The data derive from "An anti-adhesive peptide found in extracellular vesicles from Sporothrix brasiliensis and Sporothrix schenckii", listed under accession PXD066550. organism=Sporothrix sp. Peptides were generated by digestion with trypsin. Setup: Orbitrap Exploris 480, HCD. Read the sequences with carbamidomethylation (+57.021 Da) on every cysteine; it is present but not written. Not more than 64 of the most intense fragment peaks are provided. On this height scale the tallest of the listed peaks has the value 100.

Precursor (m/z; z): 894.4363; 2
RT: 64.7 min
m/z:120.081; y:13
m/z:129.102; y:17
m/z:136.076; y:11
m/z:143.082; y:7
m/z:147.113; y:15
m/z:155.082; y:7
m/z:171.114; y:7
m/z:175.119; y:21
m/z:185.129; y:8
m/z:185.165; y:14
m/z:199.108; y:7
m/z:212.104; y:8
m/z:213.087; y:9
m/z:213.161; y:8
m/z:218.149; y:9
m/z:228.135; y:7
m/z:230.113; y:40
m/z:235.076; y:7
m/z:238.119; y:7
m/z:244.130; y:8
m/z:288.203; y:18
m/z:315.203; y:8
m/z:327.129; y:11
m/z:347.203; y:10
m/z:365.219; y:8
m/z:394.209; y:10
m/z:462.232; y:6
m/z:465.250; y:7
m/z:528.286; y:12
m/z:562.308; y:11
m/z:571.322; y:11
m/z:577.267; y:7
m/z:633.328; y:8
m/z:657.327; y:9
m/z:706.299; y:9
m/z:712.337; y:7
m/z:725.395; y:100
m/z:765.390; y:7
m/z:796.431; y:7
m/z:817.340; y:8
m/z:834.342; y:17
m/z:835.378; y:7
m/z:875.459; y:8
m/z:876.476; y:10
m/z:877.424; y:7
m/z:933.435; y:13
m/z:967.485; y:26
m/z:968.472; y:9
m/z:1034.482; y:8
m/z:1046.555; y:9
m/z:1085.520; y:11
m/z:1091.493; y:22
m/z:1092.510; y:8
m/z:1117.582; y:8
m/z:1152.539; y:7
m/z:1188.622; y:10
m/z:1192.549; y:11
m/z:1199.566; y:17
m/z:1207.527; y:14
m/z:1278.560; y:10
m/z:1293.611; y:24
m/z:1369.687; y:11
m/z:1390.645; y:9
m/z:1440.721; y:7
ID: ISM[Oxidation]AGLNTNNIDYFAK (99%)
Theoretical neutral mass: 1786.8560 Da; Intensity explained: 18%; Bonds covered: 8 of 15; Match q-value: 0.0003; Precursor neutral mass: 1786.858 Da
Interpreted peaks: 1199.566 y10, 129.102 y1-18, 147.113 y1, 120.081 immonium F, 528.286 y4, 1085.520 y9, 136.076 immonium Y, 1369.687 y12, 218.149 y2, 365.219 y3, 1440.721 y13, 712.337 y13-17(2+)